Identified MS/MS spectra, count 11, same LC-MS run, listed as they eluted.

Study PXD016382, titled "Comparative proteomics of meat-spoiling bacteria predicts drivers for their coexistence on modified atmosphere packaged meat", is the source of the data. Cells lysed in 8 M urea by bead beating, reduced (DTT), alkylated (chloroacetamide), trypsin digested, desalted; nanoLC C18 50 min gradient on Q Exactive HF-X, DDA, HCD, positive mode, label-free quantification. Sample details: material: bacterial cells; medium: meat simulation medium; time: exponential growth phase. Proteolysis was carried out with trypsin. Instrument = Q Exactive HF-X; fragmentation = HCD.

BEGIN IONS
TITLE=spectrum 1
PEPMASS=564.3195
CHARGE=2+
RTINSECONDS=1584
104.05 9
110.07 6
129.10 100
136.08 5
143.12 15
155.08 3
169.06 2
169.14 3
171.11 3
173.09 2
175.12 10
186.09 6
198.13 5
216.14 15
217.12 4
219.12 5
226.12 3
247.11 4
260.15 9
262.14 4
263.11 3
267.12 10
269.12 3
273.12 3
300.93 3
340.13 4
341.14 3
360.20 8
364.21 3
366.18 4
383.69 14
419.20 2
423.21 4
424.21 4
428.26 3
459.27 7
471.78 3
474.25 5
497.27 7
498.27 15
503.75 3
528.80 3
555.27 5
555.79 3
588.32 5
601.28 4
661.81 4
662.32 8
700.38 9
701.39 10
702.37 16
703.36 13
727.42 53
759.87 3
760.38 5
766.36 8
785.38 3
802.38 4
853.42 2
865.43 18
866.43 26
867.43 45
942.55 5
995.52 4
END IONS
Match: ANSKPENLVR [0.99]
Organism: Leuconostoc gelidum; Observed mass: 1126.624 Da
Interpreted peaks: 175.12 is y1; 727.42 is y6; 364.21 is y6²⁺; 428.26 is y7²⁺; 942.55 is y8; 471.78 is y8²⁺; 528.80 is y9²⁺; 186.09 is b2; 273.12 is b3; 498.27 is b5; 169.06 is b2-NH3
Another precursor seems to contribute: MKYNEVANR, charge 2, m/z 562.78; its peaks: 260.15 is b2; 360.20 is y3; 423.21 is b3; 459.27 is y4; 588.32 is y5; 865.43 is y7

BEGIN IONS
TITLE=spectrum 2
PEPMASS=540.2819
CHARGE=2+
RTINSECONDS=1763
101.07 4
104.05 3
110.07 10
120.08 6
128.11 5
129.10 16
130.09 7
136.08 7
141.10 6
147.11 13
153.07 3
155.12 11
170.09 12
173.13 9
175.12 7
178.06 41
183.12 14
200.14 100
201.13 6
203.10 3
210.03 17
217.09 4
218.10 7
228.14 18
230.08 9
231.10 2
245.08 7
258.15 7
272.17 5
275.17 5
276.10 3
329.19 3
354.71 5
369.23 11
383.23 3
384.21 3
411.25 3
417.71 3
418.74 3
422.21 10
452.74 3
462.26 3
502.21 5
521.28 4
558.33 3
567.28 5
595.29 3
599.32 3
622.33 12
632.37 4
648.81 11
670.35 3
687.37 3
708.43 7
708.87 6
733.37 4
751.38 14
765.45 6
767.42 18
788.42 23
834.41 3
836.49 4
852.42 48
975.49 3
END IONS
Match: NITETVM[+15.9949]QK [0.99]
Organism: Leuconostoc gelidum; Observed mass: 1078.549 Da
Interpreted peaks: 147.11 is y1; 275.17 is y2; 422.21 is y3; 521.28 is y4; 622.33 is y5; 852.42 is y7; 228.14 is b2; 329.19 is b3; 129.10 is y1-H2O; 130.09 is y1-NH3; 258.15 is y2-NH3; 558.33 is y5-CH4SO; 687.37 is y6-CH4SO; 733.37 is y6-H2O; 788.42 is y7-CH4SO; 834.41 is y7-H2O; 417.71 is y7-H2O²⁺; 200.14 is a2; 101.07 is immonium Q; 104.05 is immonium M

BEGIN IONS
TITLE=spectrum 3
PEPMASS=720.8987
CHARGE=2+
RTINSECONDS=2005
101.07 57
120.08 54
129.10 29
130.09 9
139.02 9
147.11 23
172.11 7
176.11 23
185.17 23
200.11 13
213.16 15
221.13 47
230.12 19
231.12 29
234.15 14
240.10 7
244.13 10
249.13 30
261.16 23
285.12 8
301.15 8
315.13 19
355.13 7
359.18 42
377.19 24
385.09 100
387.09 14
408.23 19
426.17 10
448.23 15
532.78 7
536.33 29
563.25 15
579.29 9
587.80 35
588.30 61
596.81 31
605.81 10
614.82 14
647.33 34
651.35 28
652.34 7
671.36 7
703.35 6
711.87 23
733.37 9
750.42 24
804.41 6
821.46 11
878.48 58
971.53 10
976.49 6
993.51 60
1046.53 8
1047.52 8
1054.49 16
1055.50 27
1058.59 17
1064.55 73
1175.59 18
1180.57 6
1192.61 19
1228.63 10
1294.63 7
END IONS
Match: VIEQGSHETLLSK [0.90]
Organism: Leuconostoc gelidum; Observed mass: 1439.783 Da
Interpreted peaks: 147.11 is y1; 234.15 is y2; 971.53 is y9; 1228.63 is y11; 614.82 is y11²⁺; 671.36 is y12²⁺; 213.16 is b2; 129.10 is y1-H2O; 130.09 is y1-NH3; 605.81 is y11-H2O²⁺; 733.37 is b7-H2O; 185.17 is a2; 101.07 is immonium Q
Another precursor seems to contribute: FTQADGAVDKFNK, charge 2, m/z 720.87; its peaks: 249.13 is b2; 261.16 is y2; 377.19 is b3; 408.23 is y3; 448.23 is b4; 536.33 is y4; 563.25 is b5; 651.35 is y5; 750.42 is y6; 821.46 is y7; 878.48 is y8; 993.51 is y9; 1064.55 is y10; 1192.61 is y11; 1294.63 is b12

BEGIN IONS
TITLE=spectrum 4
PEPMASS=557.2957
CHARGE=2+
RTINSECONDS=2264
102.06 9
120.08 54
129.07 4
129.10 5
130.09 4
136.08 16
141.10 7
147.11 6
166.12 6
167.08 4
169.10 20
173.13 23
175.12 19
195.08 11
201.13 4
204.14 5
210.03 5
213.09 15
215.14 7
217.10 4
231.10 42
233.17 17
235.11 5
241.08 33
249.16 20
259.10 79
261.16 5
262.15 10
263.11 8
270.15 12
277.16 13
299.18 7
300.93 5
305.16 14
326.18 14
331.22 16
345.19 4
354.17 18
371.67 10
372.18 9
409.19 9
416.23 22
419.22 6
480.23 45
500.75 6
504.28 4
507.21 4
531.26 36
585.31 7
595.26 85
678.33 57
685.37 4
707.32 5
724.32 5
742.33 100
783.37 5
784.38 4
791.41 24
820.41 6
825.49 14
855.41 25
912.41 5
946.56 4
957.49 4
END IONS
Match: LYLDYDRR [0.90]
Observed mass: 1112.577 Da
Interpreted peaks: 175.12 is y1; 331.22 is y2; 305.16 is y4²⁺; 419.22 is y6²⁺; 500.75 is y7²⁺; 277.16 is b2; 783.37 is b6; 707.32 is y5-NH3; 820.41 is y6-NH3; 249.16 is a2; 136.08 is immonium Y

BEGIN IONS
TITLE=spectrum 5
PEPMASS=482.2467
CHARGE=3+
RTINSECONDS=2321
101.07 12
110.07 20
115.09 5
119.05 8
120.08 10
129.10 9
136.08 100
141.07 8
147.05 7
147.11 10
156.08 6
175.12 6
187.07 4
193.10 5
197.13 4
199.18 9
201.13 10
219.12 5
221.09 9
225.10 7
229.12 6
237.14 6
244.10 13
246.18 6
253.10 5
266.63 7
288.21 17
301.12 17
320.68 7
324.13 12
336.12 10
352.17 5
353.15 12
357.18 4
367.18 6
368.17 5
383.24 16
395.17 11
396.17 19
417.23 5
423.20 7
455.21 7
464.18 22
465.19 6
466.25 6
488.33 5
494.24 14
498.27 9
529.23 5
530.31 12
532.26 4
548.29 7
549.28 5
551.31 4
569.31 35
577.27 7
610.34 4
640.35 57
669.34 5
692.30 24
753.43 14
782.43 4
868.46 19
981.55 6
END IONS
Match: YGDQIDIAADHVK [0.99]
Observed mass: 1443.718 Da
Interpreted peaks: 147.11 is y1; 246.18 is y2; 383.24 is y3; 498.27 is y4; 569.31 is y5; 640.35 is y6; 320.68 is y6²⁺; 753.43 is y7; 868.46 is y8; 981.55 is y9; 221.09 is b2; 336.12 is b3; 464.18 is b4; 577.27 is b5; 692.30 is b6; 129.10 is y1-H2O; 193.10 is a2; 549.28 is a5; 187.07 is int. AD; 201.13 is int. ID-CO; 225.10 is int. DH-CO; 229.12 is int. ID; 237.14 is int. HV; 244.10 is int. DQ; 253.10 is int. DH; 301.12 is int. GDQ; 324.13 is int. ADH; 352.17 is int. DHV; 357.18 is int. DQI; 423.20 is int. ADHV; 101.07 is immonium Q; 110.07 is immonium H; 136.08 is immonium Y

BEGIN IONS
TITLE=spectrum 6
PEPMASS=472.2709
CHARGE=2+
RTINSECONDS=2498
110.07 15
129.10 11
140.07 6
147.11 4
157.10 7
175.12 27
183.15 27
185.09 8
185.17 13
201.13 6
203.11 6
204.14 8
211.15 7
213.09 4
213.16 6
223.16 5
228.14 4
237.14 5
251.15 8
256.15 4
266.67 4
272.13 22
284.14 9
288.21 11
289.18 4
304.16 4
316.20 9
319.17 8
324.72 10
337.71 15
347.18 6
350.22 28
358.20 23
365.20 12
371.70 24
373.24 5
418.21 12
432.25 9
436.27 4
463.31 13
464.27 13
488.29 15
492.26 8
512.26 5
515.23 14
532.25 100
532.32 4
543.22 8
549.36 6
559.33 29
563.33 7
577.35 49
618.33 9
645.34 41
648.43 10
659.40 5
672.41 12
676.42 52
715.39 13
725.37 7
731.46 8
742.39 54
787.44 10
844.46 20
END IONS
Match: VGDLAAEIR [0.99]
Observed mass: 942.527 Da
Interpreted peaks: 175.12 is y1; 288.21 is y2; 488.29 is y4; 559.33 is y5; 672.41 is y6; 787.44 is y7; 844.46 is y8; 157.10 is b2; 272.13 is b3; 129.10 is a2

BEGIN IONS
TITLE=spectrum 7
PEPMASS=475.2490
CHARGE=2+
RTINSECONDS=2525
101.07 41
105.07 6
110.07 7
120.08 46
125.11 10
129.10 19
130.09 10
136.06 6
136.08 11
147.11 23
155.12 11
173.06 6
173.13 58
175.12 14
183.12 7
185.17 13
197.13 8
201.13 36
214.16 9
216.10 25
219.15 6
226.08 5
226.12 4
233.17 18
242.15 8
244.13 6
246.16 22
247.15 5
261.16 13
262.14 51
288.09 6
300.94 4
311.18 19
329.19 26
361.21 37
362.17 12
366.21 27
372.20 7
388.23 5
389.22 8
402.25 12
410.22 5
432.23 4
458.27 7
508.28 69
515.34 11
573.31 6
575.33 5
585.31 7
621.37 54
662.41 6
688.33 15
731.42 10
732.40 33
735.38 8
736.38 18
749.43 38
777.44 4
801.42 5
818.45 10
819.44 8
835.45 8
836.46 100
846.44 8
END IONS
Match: GDDFIINR [0.90]
Observed mass: 948.483 Da
Interpreted peaks: 175.12 is y1; 402.25 is y3; 515.34 is y4; 662.41 is y5; 777.44 is y6; 389.22 is y6²⁺; 173.06 is b2; 288.09 is b3; 120.08 is immonium F

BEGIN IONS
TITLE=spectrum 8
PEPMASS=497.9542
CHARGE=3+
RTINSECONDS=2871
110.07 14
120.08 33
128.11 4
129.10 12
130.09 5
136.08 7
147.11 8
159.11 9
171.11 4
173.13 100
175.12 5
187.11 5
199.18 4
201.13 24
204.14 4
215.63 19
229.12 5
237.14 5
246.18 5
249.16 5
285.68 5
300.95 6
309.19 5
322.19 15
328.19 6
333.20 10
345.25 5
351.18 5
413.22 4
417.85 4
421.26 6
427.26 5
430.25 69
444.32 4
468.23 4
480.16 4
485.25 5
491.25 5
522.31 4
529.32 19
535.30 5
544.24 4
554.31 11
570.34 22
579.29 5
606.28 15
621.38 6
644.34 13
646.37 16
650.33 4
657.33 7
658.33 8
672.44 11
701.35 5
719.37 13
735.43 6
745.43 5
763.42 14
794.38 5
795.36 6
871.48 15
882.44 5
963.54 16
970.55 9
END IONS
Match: SILAHVNIDVPTGR [0.99]
Organism: Leuconostoc gelidum; Observed mass: 1490.841 Da
Interpreted peaks: 175.12 is y1; 333.20 is y3; 430.25 is y4; 215.63 is y4²⁺; 529.32 is y5; 644.34 is y6; 871.48 is y8; 970.55 is y9; 554.31 is y10²⁺; 646.37 is y12²⁺; 201.13 is b2; 522.31 is b5; 621.38 is b6; 735.43 is b7; 963.54 is b9; 413.22 is y4-NH3; 173.13 is a2; 229.12 is int. ID; 237.14 is int. HV; 322.19 is int. LAH; 328.19 is int. IDV; 421.26 is int. LAHV; 110.07 is immonium H
Another precursor seems to contribute: KNQNFSVDLVVVK, charge 3, m/z 497.29; its peaks: 147.11 is y1; 246.18 is y2; 345.25 is y3; 444.32 is y4; 485.25 is b4; 672.44 is y6

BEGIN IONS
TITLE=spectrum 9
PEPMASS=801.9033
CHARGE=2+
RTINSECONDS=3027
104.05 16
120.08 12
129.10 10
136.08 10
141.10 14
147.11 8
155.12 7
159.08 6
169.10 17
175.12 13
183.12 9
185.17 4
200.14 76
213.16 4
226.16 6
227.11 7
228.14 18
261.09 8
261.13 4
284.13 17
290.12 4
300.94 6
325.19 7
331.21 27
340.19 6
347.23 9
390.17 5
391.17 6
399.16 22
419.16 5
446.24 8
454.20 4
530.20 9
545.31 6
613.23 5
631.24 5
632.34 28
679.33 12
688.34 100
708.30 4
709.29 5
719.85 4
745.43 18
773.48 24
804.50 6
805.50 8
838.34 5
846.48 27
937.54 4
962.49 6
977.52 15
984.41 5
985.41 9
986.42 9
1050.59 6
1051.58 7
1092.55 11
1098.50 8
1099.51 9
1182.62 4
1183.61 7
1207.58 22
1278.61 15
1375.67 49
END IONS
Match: NLPADDMTLSVDGVR [0.99]
Observed mass: 1601.792 Da
Interpreted peaks: 175.12 is y1; 331.21 is y3; 446.24 is y4; 545.31 is y5; 632.34 is y6; 745.43 is y7; 846.48 is y8; 977.52 is y9; 1092.55 is y10; 1207.58 is y11; 1278.61 is y12; 1375.67 is y13; 688.34 is y13²⁺; 228.14 is b2; 325.19 is b3; 679.33 is y13-H2O²⁺; 200.14 is a2; 141.10 is int. PA-CO; 169.10 is int. PA; 284.13 is int. PAD; 399.16 is int. PADD; 530.20 is int. PADDM; 631.24 is int. PADDMT; 104.05 is immonium M

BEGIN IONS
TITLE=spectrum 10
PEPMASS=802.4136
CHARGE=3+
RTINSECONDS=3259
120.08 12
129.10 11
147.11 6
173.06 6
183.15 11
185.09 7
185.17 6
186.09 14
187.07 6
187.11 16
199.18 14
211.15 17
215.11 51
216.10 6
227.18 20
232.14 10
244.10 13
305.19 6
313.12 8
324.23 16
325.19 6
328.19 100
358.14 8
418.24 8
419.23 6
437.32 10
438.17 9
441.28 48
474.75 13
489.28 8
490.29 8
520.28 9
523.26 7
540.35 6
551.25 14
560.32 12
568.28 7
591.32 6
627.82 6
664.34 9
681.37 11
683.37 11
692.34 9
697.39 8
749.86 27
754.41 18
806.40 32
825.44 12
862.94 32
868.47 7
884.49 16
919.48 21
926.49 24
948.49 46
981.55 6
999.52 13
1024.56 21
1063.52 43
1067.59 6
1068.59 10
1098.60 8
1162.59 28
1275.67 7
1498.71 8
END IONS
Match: GDANPLLLIDENDVTAGHAASVGR [0.98]
Observed mass: 2404.219 Da
Interpreted peaks: 232.14 is y2; 418.24 is y4; 489.28 is y5; 560.32 is y6; 697.39 is y7; 754.41 is y8; 825.44 is y9; 926.49 is y10; 627.82 is y13²⁺; 692.34 is y14²⁺; 1498.71 is y15; 749.86 is y15²⁺; 806.40 is y16²⁺; 862.94 is y17²⁺; 919.48 is y18²⁺; 1024.56 is y20²⁺; 173.06 is b2; 244.10 is b3; 358.14 is b4; 568.28 is b6; 681.37 is b7; 438.17 is b5-NH3; 551.25 is b6-NH3; 664.34 is b7-NH3; 324.23 is int. PLL; 325.19 is int. NPL; 437.32 is int. PLLL
Another precursor seems to contribute: DVLLVDPM[+15.9949]LATGGSAK, charge 2, m/z 801.93; its peaks: 147.11 is y1; 215.11 is b2; 305.19 is y3; 328.19 is b3; 419.23 is y5; 441.28 is b4; 520.28 is y6; 591.32 is y7; 948.49 is y10; 1063.52 is y11; 1162.59 is y12

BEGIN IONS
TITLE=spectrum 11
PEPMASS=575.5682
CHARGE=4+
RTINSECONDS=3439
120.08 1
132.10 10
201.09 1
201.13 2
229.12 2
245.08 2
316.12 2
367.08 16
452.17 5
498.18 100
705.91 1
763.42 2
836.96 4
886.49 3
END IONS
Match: LDEAVVFDSLTKDELHQIVK [0.90]
Organism: Leuconostoc gelidum; Observed mass: 2298.244 Da
Interpreted peaks: 705.91 is y12²⁺; 763.42 is y13²⁺; 836.96 is y14²⁺; 886.49 is y15²⁺; 229.12 is b2; 201.13 is a2; 120.08 is immonium F